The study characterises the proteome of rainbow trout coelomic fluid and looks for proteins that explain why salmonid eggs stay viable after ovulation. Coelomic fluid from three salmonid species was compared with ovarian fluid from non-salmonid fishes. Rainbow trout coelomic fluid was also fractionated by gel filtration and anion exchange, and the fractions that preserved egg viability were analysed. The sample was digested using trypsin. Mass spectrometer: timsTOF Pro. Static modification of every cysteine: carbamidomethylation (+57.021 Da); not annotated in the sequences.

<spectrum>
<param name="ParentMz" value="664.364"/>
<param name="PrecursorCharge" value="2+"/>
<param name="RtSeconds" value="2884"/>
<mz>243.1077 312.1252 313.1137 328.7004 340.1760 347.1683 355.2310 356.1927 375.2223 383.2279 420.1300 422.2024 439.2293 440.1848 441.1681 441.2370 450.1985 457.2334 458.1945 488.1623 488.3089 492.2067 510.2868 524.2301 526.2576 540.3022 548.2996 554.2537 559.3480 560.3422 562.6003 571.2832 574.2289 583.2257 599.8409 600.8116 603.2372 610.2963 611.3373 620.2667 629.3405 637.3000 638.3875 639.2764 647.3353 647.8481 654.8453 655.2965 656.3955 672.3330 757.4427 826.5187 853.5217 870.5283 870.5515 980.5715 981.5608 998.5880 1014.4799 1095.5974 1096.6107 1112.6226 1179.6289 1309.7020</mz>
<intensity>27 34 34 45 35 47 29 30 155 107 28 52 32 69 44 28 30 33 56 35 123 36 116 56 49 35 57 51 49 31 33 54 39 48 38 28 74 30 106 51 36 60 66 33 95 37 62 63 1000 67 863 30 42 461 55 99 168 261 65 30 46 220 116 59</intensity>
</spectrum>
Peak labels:
int(NQ): 243.1077
b3-H2O: 312.1252
b3-NH3: 313.1137
y6++: 328.7004
int(NQL): 356.1927
y3: 375.2223
int(LTPA): 383.2279
b4-H2O: 440.1848
b4-NH3: 441.1681
b4: 458.1945
y4: 488.3089
y10-NH3++: 548.2996
b5-NH3: 554.2537
y5: 559.3480
b5: 571.2832
y6-H2O: 638.3875
b6-NH3: 655.2965
y6: 656.3955
b6: 672.3330
y7: 757.4427
y8: 870.5283
y9-H2O: 980.5715
y9-NH3: 981.5608
y9: 998.5880
y10-NH3: 1095.5974
y10: 1112.6226
Candidates, best first: {"NTNQLTPAILDK": 0.99}
Modified residues: none
Calculated mass: 1326.7143 Da
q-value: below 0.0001
Precursor neutral mass: 1326.713 Da